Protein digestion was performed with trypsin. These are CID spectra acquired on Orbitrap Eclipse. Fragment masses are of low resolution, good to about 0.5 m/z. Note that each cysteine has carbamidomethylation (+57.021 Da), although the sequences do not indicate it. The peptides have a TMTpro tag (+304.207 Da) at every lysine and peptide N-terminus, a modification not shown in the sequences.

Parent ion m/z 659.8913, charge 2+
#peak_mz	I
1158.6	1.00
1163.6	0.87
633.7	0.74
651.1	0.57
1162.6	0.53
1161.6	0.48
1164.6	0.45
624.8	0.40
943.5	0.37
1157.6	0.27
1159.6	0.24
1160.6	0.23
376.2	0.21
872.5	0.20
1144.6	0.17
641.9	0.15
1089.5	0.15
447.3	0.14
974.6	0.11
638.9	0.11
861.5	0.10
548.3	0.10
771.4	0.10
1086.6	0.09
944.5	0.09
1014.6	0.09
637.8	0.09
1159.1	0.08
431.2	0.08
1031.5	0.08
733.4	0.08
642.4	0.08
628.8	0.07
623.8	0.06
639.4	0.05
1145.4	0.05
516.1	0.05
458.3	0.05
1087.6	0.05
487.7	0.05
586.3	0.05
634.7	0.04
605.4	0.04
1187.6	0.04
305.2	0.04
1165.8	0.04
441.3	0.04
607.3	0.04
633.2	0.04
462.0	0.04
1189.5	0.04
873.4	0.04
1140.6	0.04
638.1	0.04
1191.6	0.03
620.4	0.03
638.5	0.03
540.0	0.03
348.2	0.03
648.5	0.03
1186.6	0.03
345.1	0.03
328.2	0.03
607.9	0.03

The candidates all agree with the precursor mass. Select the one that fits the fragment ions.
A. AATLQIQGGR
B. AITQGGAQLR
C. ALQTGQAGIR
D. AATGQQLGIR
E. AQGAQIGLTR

Candidate D: AATGQQLGIR.

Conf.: confident, 99%
Annotated peaks: 328.2 y3-NH3, 345.1 y3, 348.2 a1, 376.2 b1, 441.3 y4-NH3, 447.3 b2, 458.3 y4, 548.3 b3, 586.3 y5, 605.4 b4, 651.1 parent-H2O++, 733.4 b5, 771.4 y7, 861.5 b6, 872.5 y8, 873.4 y8 iso1, 943.5 y9, 944.5 y9 iso1, 974.6 b7, 1014.6 b8-NH3, 1031.5 b8, 1144.6 b9, 1145.4 b9 iso1